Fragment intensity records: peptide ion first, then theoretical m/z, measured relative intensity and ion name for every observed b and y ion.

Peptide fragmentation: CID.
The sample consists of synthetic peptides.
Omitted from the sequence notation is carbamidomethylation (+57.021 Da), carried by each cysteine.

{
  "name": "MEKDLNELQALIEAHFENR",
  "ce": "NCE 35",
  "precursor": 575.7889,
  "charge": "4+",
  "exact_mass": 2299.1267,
  "peak_list": [[175.119,0.1,"y1"],[261.090,2.3,"b2"],[289.162,1.8,"y2"],[301.475,0.1,"y7 3+"],[339.170,0.2,"y8 3+"],[351.670,0.9,"y5 2+"],[366.173,1.4,"b6 2+"],[376.865,1.1,"y9 3+"],[387.188,3.4,"y6 2+"],[389.185,1.1,"b3"],[400.544,0.9,"y10 3+"],[418.204,0.9,"y3"],[430.695,8.8,"b7 2+"],[443.230,8.2,"y11 3+"],[451.709,6.6,"y7 2+"],[480.925,10.9,"y12 3+"],[487.237,17.6,"b8 2+"],[504.212,1.7,"b4"],[508.251,18.2,"y8 2+"],[523.939,0.9,"y13 3+"],[551.266,15.8,"b9 2+"],[561.953,2.0,"y14 3+"],[564.793,16.4,"y9 2+"],[565.273,17.1,"y4"],[579.294,0.2,"b15 3+"],[586.784,4.1,"b10 2+"],[599.648,1.3,"y15 3+"],[600.312,44.7,"y10 2+"],[617.296,2.2,"b5"],[637.990,0.8,"y16 3+"],[643.326,4.3,"b11 2+"],[664.341,100.0,"y11 2+"],[671.331,0.6,"b17 3+"],[680.688,4.4,"y17 3+"],[699.869,0.8,"b12 2+"],[702.332,1.5,"y5"],[720.883,15.2,"y12 2+"],[731.339,2.0,"b6"],[764.390,1.0,"b13 2+"],[773.369,1.1,"y6"],[785.405,3.3,"y13 2+"],[842.426,2.9,"y14 2+"],[860.382,10.7,"b7"],[868.438,0.2,"b15 2+"],[902.411,1.0,"y7"],[956.482,1.5,"y16 2+"],[973.466,4.7,"b8"],[1015.496,0.6,"y8"],[1101.525,0.3,"b9"],[1128.580,0.1,"y9"],[1172.562,0.5,"b10"],[1285.646,0.1,"b11"]]
}

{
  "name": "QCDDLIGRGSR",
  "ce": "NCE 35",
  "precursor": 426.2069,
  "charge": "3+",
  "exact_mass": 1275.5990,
  "peak_list": [[131.579,0.1,"y2 2+"],[175.119,0.9,"y1"],[238.140,2.2,"y4 2+"],[262.151,0.7,"y2"],[266.651,100.0,"y5 2+"],[289.096,2.6,"b2"],[319.172,5.9,"y3"],[323.193,63.5,"y6 2+"],[379.735,77.1,"y7 2+"],[404.123,2.0,"b3"],[437.249,27.1,"y8 2+"],[475.274,0.1,"y4"],[479.724,0.3,"b8 2+"],[494.762,69.6,"y9 2+"],[508.235,0.5,"b9 2+"],[519.150,2.3,"b4"],[551.751,2.1,"b10 2+"],[574.777,7.2,"y10 2+"],[632.234,0.2,"b5"],[645.379,0.2,"y6"],[745.319,0.1,"b6"],[758.463,0.1,"y7"],[873.490,0.1,"y8"],[988.517,0.1,"y9"]]
}

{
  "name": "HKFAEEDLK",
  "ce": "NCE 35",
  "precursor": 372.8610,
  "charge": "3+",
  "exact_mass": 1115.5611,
  "peak_list": [[147.113,4.9,"y1"],[207.118,0.1,"b3 2+"],[252.637,0.1,"y4 2+"],[260.197,61.2,"y2"],[266.161,1.0,"b2"],[307.158,2.4,"b5 2+"],[317.158,0.1,"y5 2+"],[352.677,0.3,"y6 2+"],[375.224,0.1,"y3"],[413.230,0.5,"b3"],[426.211,0.4,"y7 2+"],[429.193,100.0,"b7 2+"],[484.267,0.7,"b4"],[485.735,2.8,"b8 2+"],[490.258,1.0,"y8 2+"],[504.266,2.4,"y4"],[613.309,0.8,"b5"],[633.309,1.0,"y5"],[704.346,0.1,"y6"],[742.352,0.3,"b6"],[851.415,0.1,"y7"],[857.379,0.3,"b7"]]
}

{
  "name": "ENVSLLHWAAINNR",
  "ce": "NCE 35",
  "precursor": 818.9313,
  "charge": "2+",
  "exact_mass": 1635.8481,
  "peak_list": [[244.093,1.5,"b2"],[289.162,1.3,"y2"],[343.161,1.5,"b3"],[397.214,0.6,"b7 2+"],[403.205,11.2,"y3"],[430.193,1.2,"b4"],[490.253,0.9,"b8 2+"],[491.254,8.9,"y8 2+"],[516.289,13.0,"y4"],[543.277,3.7,"b5"],[547.796,1.8,"y9 2+"],[561.291,0.2,"b10 2+"],[587.326,27.7,"y5"],[604.338,4.5,"y10 2+"],[647.854,16.7,"y11 2+"],[656.361,6.6,"b6"],[658.363,50.6,"y6"],[674.854,0.3,"b12 2+"],[697.389,10.5,"y12 2+"],[731.875,0.7,"b13 2+"],[754.410,10.3,"y13 2+"],[793.420,21.7,"b7"],[844.442,76.1,"y7"],[979.500,20.8,"b8"],[981.501,100.0,"y8"],[1050.537,15.0,"b9"],[1094.585,42.7,"y9"],[1121.574,10.6,"b10"],[1207.669,7.6,"y10"],[1234.658,10.5,"b11"],[1294.702,10.0,"y11"],[1348.701,2.1,"b12"],[1393.770,0.9,"y12"],[1462.744,2.4,"b13"]]
}

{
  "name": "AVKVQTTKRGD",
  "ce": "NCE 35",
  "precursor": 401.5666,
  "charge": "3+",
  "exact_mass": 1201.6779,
  "peak_list": [[134.045,1.2,"y1"],[150.108,0.1,"b3 2+"],[171.113,5.3,"b2"],[191.066,0.2,"y2"],[238.135,0.7,"y4 2+"],[288.659,1.5,"y5 2+"],[299.208,0.9,"b3"],[314.195,0.6,"b6 2+"],[339.182,12.8,"y6 2+"],[347.167,2.0,"y3"],[364.719,1.6,"b7 2+"],[398.276,0.2,"b4"],[452.746,27.9,"y8 2+"],[475.262,2.2,"y4"],[506.817,1.0,"b9 2+"],[516.793,100.0,"y9 2+"],[526.335,2.6,"b5"],[535.327,5.0,"b10 2+"],[566.328,5.2,"y10 2+"],[576.310,1.7,"y5"],[627.382,0.5,"b6"],[677.358,1.9,"y6"],[728.430,0.1,"b7"],[805.416,0.5,"y7"],[904.485,0.3,"y8"]]
}